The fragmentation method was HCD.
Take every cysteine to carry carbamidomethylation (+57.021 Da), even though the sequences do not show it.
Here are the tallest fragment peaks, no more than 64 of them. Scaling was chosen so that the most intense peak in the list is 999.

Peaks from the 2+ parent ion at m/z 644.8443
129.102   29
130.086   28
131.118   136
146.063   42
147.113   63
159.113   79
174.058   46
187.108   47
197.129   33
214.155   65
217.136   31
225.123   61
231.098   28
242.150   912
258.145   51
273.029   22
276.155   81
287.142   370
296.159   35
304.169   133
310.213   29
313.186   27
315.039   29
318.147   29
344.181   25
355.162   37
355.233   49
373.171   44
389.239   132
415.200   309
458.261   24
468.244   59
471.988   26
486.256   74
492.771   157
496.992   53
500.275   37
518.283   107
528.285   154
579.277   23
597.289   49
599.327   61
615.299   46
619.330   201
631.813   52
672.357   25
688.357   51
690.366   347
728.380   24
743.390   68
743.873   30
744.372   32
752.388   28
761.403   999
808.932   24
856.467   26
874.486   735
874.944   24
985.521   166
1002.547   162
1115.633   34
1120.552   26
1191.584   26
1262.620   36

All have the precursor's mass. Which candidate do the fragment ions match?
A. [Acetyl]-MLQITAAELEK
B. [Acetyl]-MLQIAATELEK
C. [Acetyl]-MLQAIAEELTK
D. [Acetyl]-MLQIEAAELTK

B, which is [Acetyl]-MLQIAATELEK. Compare the matched b and y ions: 12 for A, 15 for B, 10 for C and 9 for D.

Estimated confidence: confident
Interpreted peaks:
147.113	y1
276.155	y2
389.239	y3
518.283	y4
619.330	y5
690.366	y6
761.403	y7
874.486	y8
1002.547	y9
1115.633	y10
174.058	b1
287.142	b2
415.200	b3
528.285	b4
599.327	b5
129.102	y1-H2O
130.086	y1-NH3
258.145	y2-H2O
500.275	y4-H2O
672.357	y6-H2O
743.390	y7-H2O
744.372	y7-NH3
985.521	y9-NH3
492.771	y9-H2O++
146.063	a1
214.155	internal LQ-CO
231.098	internal TE
242.150	internal LQ
313.186	internal QIA
344.181	internal TEL
355.233	internal LQI
373.171	internal AATE